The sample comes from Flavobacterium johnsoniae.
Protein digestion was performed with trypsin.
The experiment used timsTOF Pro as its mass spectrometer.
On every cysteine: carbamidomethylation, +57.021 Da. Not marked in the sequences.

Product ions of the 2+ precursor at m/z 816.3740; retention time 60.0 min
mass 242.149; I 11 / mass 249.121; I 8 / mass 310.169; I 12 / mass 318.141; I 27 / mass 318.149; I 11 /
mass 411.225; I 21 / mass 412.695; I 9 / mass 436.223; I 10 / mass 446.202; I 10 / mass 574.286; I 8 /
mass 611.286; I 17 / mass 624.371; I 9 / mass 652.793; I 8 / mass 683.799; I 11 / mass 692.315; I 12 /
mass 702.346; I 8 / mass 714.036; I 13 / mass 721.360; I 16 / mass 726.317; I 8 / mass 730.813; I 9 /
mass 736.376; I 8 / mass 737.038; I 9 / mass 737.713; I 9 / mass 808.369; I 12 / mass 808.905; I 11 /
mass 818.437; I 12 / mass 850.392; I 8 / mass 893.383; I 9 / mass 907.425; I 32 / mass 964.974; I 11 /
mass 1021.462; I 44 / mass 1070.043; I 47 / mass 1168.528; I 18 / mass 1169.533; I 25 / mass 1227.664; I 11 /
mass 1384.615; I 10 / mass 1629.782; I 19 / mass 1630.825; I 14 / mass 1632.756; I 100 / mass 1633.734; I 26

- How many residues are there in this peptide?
  A total of 13 residues.

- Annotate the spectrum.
  - y3 +TYK, 411.225
- y4 +Y, 574.286
- y5 +F, 721.360
- y6 +E, 850.392
- y7 +G, 907.425
- y8 +N, 1021.462
- y9 +F, 1168.528
- y11^2 +SQ, 692.315
- b2 +FT, 249.121
- b5 +SQF, 611.286
- y11-17^2, 683.799
- b3-18, 318.149
- b4-18, 446.202
- b8-18, 893.383
- y9 isotope, 1169.533

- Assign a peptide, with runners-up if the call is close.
  FTSQFNGEFYTYK
Confidence: very strong, 99%
Competing matches: -

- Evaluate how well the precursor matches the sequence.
  The calculated m/z equals 816.3725; accordingly, the error equals +1.9 ppm.

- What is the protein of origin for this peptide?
  SusC/RagA family TonB-linked outer membrane protein (BKM63_14645, A0A1J7BT21), residues 438 to 450 (not unique: other genes encoding it, 1).